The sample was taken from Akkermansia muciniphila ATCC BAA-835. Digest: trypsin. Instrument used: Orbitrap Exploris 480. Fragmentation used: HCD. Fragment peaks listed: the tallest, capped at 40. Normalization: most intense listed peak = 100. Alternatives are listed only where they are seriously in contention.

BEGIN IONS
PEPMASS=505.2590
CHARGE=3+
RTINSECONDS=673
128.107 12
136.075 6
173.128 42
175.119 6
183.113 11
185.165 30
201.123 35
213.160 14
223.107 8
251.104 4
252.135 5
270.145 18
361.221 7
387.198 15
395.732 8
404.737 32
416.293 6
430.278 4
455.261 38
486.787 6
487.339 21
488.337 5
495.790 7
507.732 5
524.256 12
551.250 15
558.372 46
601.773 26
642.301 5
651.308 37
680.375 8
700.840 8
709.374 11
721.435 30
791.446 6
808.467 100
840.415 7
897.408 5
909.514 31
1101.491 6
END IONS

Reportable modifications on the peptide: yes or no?
Yes, the peptide has propionamide on C6.

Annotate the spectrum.
175.119 = y1 +R; 387.198 = y3 +PD; 524.256 = y4 +H; 709.374 = y6 +GK; 840.415 = y7 +M; 507.732 = y8^2 +C[+71.0371]; 1101.491 = y9 +S; 551.250 = y9^2; 601.773 = y10^2 +T; 651.308 = y11^2 +V; 700.840 = y12^2 +V; 213.160 = b2 +IV; 642.301 = y11-H2O^2; 185.165 = a2

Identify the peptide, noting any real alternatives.
IVVTSC[+71.0371]MGKHPDR (very likely, 90%)

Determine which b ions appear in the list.
b2.

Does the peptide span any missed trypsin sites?
Number missed: 1, directly after K9.

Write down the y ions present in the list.
y1, y3, y4, y6, y7, y8, y9, y10, y11 and y12.

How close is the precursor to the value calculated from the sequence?
Error in ppm: +0.7 (calculated m/z 505.2586).